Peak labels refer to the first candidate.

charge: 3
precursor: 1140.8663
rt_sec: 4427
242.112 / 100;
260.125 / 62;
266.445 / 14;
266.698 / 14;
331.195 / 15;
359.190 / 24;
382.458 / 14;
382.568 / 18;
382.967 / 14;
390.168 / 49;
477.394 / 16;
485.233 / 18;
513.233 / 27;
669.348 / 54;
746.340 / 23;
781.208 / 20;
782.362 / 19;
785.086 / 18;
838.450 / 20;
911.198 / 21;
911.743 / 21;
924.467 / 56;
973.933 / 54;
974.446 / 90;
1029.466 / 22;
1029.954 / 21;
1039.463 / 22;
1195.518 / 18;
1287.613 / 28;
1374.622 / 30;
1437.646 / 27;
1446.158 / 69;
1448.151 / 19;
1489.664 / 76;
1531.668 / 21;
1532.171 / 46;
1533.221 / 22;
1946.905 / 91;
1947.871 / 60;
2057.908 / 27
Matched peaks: 669.348 (y5), 924.467 (y8), 1287.613 (y11), 1374.622 (y12), 1489.664 (y13), 1946.905 (y17), 973.933 (y17 2+), 1446.158 (y25 2+), 260.125 (b3), 359.190 (b4), 2057.908 (y18-NH3), 1029.466 (y18-NH3 2+), 1437.646 (y25-NH3 2+), 242.112 (b3-H2O), 513.233 (b6-NH3), 331.195 (a4), 390.168 (int. PEY)
Proposed peptide: STAVGNPEYLNTVQPTC[Carbamidomethyl]VN[Deamidated]STFDSPAHWAQK
ID confidence: 90%
Mods: carbamidomethylation on C17 and deamidation on N19 | Chemical formula: C149H222N40O51S | Calculated monoisotopic mass: 3419.5728 Da | Error: +1.2 ppm | Share of listed intensity explained: 59% | Protein: Epidermal growth factor receptor (EGFR, P00533) | Location: 1130-1160 | Species: Homo sapiens | Residues whose order the peaks leave open: S1-A3, G5-N6, P7-Q14, P15-V18, T21-D23, S24-A26, H27-K31

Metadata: This one is from Homo sapiens. Conditions of this sample: material: cells; genotype: EGFR Y998A; extract: EGFR immunoprecipitate; method: AP-MS, Q Exactive. Fragmentation was done with HCD.